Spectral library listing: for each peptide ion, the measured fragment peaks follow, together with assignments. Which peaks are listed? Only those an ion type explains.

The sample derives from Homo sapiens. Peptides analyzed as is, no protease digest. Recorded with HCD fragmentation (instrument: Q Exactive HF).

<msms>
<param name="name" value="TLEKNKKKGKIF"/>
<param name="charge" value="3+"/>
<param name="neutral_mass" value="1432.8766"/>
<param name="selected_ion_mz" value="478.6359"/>
<mz_values>101.108 102.056 120.081 166.087 186.124 187.144 197.128 215.139 257.198 279.171 444.951 464.291 472.634 545.860 578.365 592.384 601.374 610.380 625.900 634.907 666.922 720.477</mz_values>
<intensity_values>3 5 31 29 6 100 6 20 4 4 6 5 6 10 6 7 15 31 7 8 7 4</intensity_values>
<ion>"imm K" "imm E" "imm F" "y1" "KG internal" "a2" "b2-H2O" "b2" "KK internal" "y2" "y11+++" "y4" "prec-H2O+++" "y9++" "b10++" "y5" "y10-H2O++" "y10++" "b11-H2O++" "b11++" "y11++" "y6"</ion>
</msms>
Match probability: 99%

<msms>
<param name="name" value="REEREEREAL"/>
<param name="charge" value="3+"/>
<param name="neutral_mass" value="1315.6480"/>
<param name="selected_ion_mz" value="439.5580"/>
<mz_values>102.055 112.087 132.102 203.139 269.124 286.151 350.672 415.191 433.882 451.738 484.733 488.284 516.260 549.253 580.781 584.771 746.368</mz_values>
<intensity_values>50 17 69 16 13 71 15 29 54 20 28 14 73 100 27 61 13</intensity_values>
<ion>"imm E" "imm R-NH3" "y1" "y2" "b2-NH3" "b2" "b5++" "b3" "prec-NH3+++" "y7++" "b7-NH3++" "y4" "y8++" "b8-NH3++" "y9++" "b9-NH3++" "y6"</ion>
</msms>
Match probability: 98%

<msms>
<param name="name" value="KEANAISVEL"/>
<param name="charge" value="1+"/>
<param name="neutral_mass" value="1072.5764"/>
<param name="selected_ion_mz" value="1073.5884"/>
<mz_values>84.081 86.097 186.087 230.150 243.134 257.125 258.145 299.172 315.130 329.182 370.209 371.229 386.167 443.225 486.267 496.251 497.236 514.263 599.352 609.336 610.320 627.347 686.383 696.370 697.351 714.379 785.452 795.437 796.424 813.447 925.465 942.490 1055.575</mz_values>
<intensity_values>53 8 10 5 4 25 12 13 6 16 20 5 24 16 12 7 40 46 39 10 28 100 5 9 6 29 13 17 8 51 5 29 8</intensity_values>
<ion>"imm K-NH3" "imm L/I" "AN internal" "a2" "y2-H2O" "ANA internal" "b2" "NAI internal" "EAN internal" "b3" "ANAI internal" "AISV internal" "EANA internal" "b4" "a5" "b5-H2O" "b5-NH3" "b5" "a6" "b6-H2O" "b6-NH3" "b6" "a7" "b7-H2O" "b7-NH3" "b7" "a8" "b8-H2O" "b8-NH3" "b8" "b9-NH3" "b9" "prec-H2O"</ion>
</msms>
Match probability: 99%

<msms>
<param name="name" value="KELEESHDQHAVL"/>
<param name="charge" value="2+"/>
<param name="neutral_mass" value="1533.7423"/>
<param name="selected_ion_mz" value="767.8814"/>
<mz_values>110.072 143.118 171.113 209.103 231.170 240.135 258.145 266.125 337.162 371.230 439.267 500.271 548.749 550.300 573.761 608.269 608.768 617.279 643.792 644.289 652.797 693.822 702.333 759.368 819.408 906.448 968.431 1035.488 1096.491 1164.531 1277.603</mz_values>
<intensity_values>33 4 10 9 4 16 6 4 6 6 9 4 5 4 4 4 7 54 9 11 100 6 46 6 4 5 15 7 14 5 6</intensity_values>
<ion>"imm H" "AV-CO internal" "AV internal" "HA internal" "y2" "b2-H2O" "b2" "QH internal" "QHA internal" "b3" "y4" "b4" "b9++" "y5-NH3" "y10-H2O++" "b10-H2O++" "b10-NH3++" "b10++" "b11-H2O++" "b11-NH3++" "b11++" "b12-NH3++" "b12++" "prec-NH3++" "y7" "y8" "b8" "y9" "b9" "y10" "y11"</ion>
</msms>
Match probability: 99%